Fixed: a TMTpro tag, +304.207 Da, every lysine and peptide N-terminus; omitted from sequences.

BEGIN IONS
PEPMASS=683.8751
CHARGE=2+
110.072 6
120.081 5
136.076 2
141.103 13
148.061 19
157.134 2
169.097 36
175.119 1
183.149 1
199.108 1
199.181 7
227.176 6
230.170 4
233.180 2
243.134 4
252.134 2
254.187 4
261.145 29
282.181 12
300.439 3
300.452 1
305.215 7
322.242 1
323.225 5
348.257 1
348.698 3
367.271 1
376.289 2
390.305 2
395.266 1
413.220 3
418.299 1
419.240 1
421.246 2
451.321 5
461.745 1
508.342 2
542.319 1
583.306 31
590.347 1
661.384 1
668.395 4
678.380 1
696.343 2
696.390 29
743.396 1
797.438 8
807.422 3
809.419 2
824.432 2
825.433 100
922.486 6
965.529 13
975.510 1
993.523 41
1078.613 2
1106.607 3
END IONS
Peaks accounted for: y1 = 148.061, y2 = 261.145, y5 = 542.319, b2 = 583.306, b3 = 696.390, b4 = 825.433, b5 = 922.486, b6 = 993.523, b7 = 1106.607, y2-H2O = 243.134, b3-H2O = 678.380, b4-H2O = 807.422, b6-H2O = 975.510, a3 = 668.395, a4 = 797.438, a6 = 965.529, a7 = 1078.613, int. PA-CO = 141.103, int. PA = 169.097, int. IL-CO = 199.181, int. IL = 227.176, int. PAI = 282.181, int. PAIL = 395.266, imm Y = 136.076, intact tag = 305.215
Putative IDs:
  N[Deamidated]YLEPAILE: 95%
Modifications: deamidation on N1 | Mass error: +0.3 ppm | Cleavages seen: 7 of 8 | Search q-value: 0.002 | Neutral mass: 1365.736 Da | Residues whose order the peaks leave open: N1-Y2

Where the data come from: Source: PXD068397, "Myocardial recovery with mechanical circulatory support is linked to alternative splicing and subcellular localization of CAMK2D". The sample was taken from Homo sapiens. Heart tissue reduced/alkylated (TCEP, chloroacetamide), SP3 Lys-C/trypsin digestion, TiO2 then Fe-NTA phosphopeptide enrichment, TMTpro labelling, high-pH reversed-phase fractionation into 12 fractions, nanoLC C18 on Q Exactive HF-X, DDA top15 HCD. Protease: trypsin. Instrument | Q Exactive HF-X. Multiply charged fragments may be listed at their singly charged m/z, since the data were charge-deconvoluted.